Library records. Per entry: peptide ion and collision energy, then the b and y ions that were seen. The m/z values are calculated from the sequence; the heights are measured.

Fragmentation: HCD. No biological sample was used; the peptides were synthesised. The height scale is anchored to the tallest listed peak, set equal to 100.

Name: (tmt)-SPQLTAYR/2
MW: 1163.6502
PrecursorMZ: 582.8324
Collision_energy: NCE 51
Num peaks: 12
175.119 100 y1
317.202 84 b1
338.182 14 y2
409.219 11 y3
414.255 4 b2
510.267 11 y4
542.314 100 b3
623.351 9 y5
655.398 21 b4
751.410 4 y6
756.445 8 b5
848.462 9 y7

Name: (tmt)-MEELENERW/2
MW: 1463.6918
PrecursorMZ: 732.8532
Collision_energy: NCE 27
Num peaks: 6
361.198 50 y2
619.296 50 b3
630.808 100 b8 2+
861.423 50 b5
975.465 50 b6
1104.508 100 b7

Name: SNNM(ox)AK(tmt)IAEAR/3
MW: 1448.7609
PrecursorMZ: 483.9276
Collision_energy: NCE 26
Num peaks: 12
175.119 20 y1
202.082 34 b2
246.156 31 y2
316.125 10 b3
375.199 23 y3
446.236 77 y4
458.793 73 y6 2+
463.161 10 b4
494.311 100 y7 2+
559.320 62 y5
567.829 57 y8 2+
624.850 89 y9 2+

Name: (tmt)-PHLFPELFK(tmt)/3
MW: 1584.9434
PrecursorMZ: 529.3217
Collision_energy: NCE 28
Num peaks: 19
232.645 4 b2 2+
262.176 3 y2 2+
289.187 29 b3 2+
318.718 2 y3 2+
362.721 26 b4 2+
376.276 19 y1
411.247 3 b5 2+
431.765 100 y5 2+
464.282 15 b2
475.768 32 b6 2+
505.300 10 y6 2+
523.344 45 y2
532.311 13 b7 2+
577.366 26 b3
636.428 28 y3
724.434 60 b4
765.471 9 y4
862.524 21 y5
950.530 3 b6

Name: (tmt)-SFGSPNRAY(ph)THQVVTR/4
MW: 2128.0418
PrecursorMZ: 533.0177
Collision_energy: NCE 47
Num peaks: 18
175.119 100 y1
276.167 36 y2
317.202 40 b1
370.214 5 y6 2+
375.235 70 y3
464.271 28 b2
474.303 76 y4
488.264 40 b7 2+
509.903 7 b11 3+
521.292 58 b3
523.783 18 b8 2+
602.362 56 y5
608.324 62 b4
645.297 33 b9 2+
695.821 14 b10 2+
739.421 10 y6
764.351 8 b11 2+
819.420 6 b6

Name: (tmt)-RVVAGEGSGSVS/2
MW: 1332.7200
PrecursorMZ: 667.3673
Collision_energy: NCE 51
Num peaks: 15
106.050 15 y1
205.118 21 y2
386.271 100 b1
421.258 90 b6 2+
449.769 90 b7 2+
485.340 23 b2
493.285 41 b8 2+
521.796 24 b9 2+
584.408 27 b3
655.445 20 b4
712.467 43 b5
841.509 58 b6
898.531 39 b7
985.563 16 b8
1042.584 20 b9

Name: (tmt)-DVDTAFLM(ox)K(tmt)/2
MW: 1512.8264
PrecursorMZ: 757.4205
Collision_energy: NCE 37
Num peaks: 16
345.197 72 b1
376.276 41 y1
444.266 22 b2
523.311 6 y2
559.292 100 b3
636.395 5 y3
660.340 35 b4
731.377 67 b5
783.464 3 y4
854.501 2 y5
878.446 73 b6
955.548 4 y6
991.530 36 b7
1070.575 2 y7
1138.565 3 b8
1169.644 2 y8

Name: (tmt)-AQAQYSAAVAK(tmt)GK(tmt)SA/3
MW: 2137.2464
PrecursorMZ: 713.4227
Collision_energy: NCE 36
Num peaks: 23
301.207 100 b1
429.266 94 b2
500.303 60 b3
510.334 50 y6 2+
559.869 40 y7 2+
591.366 7 y4
595.387 47 y8 2+
628.362 87 b4
630.906 29 y9 2+
674.422 70 y10 2+
755.953 59 y11 2+
791.425 37 b5
819.983 40 y12 2+
855.501 49 y13 2+
878.457 26 b6
919.530 50 y14 2+
949.494 30 b7
1019.661 40 y6
1118.730 16 y7
1189.767 14 y8
1260.804 10 y9
1347.836 14 y10
1510.899 9 y11

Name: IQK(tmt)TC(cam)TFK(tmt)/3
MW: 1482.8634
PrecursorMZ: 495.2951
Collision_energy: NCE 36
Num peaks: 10
242.150 14 b2
300.208 16 b3 2+
376.276 100 y1
523.344 53 y2
599.408 6 b3
621.868 41 y6 2+
624.392 60 y3
685.897 10 y7 2+
784.422 17 y4
885.470 10 y5

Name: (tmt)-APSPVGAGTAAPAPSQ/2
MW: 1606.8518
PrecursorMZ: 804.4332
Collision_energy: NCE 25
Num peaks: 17
147.076 10 y1
234.108 9 y2
301.207 2 b1
331.161 100 y3
402.198 4 y4
485.292 2 b3
499.251 58 y5
570.288 12 y6
641.325 1 y7
681.413 5 b5
738.435 1 b6
809.472 4 b7
866.493 1 b8
967.541 4 b9
1038.578 15 b10
1109.615 52 b11
1277.705 33 b13

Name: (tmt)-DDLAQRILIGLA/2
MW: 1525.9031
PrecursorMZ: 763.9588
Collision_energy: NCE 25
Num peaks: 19
203.139 4 y2
260.160 4 y3
345.197 19 b1
373.245 7 y4
460.224 44 b2
464.756 6 b6 2+
486.329 3 y5
521.298 6 b7 2+
573.308 7 b3
577.840 20 b8 2+
634.382 70 b9 2+
644.345 4 b4
662.893 19 b10 2+
719.435 100 b11 2+
772.404 4 b5
954.609 6 y9
1067.693 23 y10
1154.673 3 b8
1182.720 9 y11

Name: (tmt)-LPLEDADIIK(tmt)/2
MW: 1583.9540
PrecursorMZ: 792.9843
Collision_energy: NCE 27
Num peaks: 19
343.254 100 b1
376.276 23 y1
440.307 2 b2
489.360 13 y2
553.391 4 b3
602.444 28 y3
621.861 18 y9 2+
682.434 8 b4
717.471 5 y4
788.508 24 y5
797.461 22 b5
868.498 3 b6
903.535 9 y6
983.525 22 b7
1032.578 5 y7
1096.609 7 b8
1145.661 2 y8
1209.693 9 b9
1242.714 80 y9

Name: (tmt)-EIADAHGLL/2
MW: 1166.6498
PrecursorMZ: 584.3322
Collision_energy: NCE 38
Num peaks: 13
132.102 2 y1
245.186 2 y2
359.213 10 b1
433.732 65 b6 2+
439.266 7 y4
462.243 100 b7 2+
472.297 8 b2
510.303 3 y5
518.785 7 b8 2+
543.334 6 b3
658.361 88 b4
729.398 100 b5
866.457 2 b6

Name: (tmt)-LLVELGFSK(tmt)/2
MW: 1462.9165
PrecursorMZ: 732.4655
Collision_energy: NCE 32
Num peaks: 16
343.254 97 b1
376.276 34 y1
456.338 98 b2
463.308 40 y2
555.407 71 b3
610.376 26 y3
667.398 100 y4
684.449 97 b4
780.482 71 y5
797.533 57 b5
854.555 26 b6
909.524 78 y6
1001.623 18 b7
1008.593 67 y7
1088.655 13 b8
1121.677 70 y8